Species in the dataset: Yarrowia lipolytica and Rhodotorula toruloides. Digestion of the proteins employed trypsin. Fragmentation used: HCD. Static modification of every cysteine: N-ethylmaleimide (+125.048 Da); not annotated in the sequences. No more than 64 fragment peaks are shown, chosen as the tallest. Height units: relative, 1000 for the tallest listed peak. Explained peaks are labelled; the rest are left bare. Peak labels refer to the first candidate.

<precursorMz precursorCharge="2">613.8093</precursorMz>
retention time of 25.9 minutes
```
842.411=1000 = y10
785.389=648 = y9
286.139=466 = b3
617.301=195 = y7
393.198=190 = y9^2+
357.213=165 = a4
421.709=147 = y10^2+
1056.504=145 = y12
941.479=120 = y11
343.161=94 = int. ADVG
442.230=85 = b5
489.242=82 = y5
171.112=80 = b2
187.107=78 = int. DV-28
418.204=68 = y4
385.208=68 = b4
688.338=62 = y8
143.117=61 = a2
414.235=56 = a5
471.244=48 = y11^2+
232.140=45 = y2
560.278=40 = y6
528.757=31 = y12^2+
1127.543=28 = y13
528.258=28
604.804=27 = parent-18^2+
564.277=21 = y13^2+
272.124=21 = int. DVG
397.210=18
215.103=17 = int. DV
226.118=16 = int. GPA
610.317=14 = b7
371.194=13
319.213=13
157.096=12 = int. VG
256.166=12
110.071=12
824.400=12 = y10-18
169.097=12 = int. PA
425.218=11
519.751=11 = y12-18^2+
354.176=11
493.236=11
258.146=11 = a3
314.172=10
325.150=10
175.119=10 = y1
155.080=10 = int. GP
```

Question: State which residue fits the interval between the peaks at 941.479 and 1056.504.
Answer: The distance between the peaks is 115.025, which fits the residue mass of aspartate (D), 115.027.

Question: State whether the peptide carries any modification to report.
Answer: Negative.

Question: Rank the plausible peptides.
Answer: {"VADVGPAGAAGEGR": 0.99}